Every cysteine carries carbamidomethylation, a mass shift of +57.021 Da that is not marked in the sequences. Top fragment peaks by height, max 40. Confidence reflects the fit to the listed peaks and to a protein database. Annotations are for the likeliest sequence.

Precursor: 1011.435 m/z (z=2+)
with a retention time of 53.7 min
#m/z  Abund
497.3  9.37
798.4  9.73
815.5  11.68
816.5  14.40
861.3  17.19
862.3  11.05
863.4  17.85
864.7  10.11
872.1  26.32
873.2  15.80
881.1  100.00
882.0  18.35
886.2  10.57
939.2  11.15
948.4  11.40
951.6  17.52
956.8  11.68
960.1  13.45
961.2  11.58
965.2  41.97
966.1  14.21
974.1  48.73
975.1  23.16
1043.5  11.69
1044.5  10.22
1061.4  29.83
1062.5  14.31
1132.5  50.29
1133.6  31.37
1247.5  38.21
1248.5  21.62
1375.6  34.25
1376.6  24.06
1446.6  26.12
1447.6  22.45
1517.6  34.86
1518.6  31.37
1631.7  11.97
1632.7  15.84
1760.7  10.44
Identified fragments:
b16^2 816.5
b8 861.3
b8 iso1 862.3
b17^2 881.1
b9 948.4
b18^2 974.1
b10 1061.4
b10 iso1 1062.5
b11 1132.5
b11 iso1 1133.6
b12 1247.5
b12 iso1 1248.5
b13 1375.6
b13 iso1 1376.6
b14 1446.6
b14 iso1 1447.6
b15 1517.6
b15 iso1 1518.6
b16 1631.7
b17 1760.7
Best hit: FFGHGAEDSLADQAANEWG, very strong
Modified residues: none; Monoisotopic mass: 2020.8551 Da; Backbone bonds with an ion: 11 of 18; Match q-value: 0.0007; Protein match: Serum amyloid A-1 protein (SAA1, P0DJI8); Protein's organism: Homo sapiens; Neutral mass: 2020.855 Da; Order taken from the database: F1-D8

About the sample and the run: Species of origin: Homo sapiens. Conditions of this sample: material: serum; extract: affinity purification. The digestion used trypsin. The spectra come from LTQ Orbitrap Velos, and fragmentation was by CID. Fragment masses are of low resolution, good to about 0.5 m/z.